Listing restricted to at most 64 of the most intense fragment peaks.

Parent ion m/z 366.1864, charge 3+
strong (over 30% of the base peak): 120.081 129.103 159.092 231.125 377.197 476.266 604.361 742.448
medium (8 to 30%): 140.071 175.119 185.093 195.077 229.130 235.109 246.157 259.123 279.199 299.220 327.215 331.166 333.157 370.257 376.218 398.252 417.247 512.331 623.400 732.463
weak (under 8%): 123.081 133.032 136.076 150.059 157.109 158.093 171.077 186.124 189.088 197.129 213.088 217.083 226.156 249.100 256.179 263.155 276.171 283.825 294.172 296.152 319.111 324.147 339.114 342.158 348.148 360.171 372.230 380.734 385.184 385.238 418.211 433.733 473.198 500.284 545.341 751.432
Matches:
  ETDFKVMAR, probability 99%
Modified residues: none; Chemical formula: C47H77N13O15S; Monoisotopic mass: 1095.5383 Da; Precursor error: -0.8 ppm; Intensity explained: 37%; Measured neutral mass: 1095.537 Da; Stretches of unproven order: E1-T2
Fragment assignments: 120.081 [imm(F)], 157.109 [y1-H2O], 158.093 [y1-NH3], 175.119 [y1], 213.088 [b2-H2O], 229.130 [y2-NH3], 246.157 [y2], 294.172 [y5-NH3++], 360.171 [y3-NH3], 376.218 [y6++], 377.197 [y3], 433.733 [y7++], 476.266 [y4], 604.361 [y5], 751.432 [y6]

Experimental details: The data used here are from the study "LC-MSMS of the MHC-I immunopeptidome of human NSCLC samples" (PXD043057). Species of origin: Homo sapiens. Recorded for this sample: material: lung tumor tissue; clinical group: non-small cell lung carcinoma; extract: MHC class I immunoprecipitation (W6/32), eluted peptides. Take into account that no protease digestion was applied to these peptides. The instrument used was orbitrap.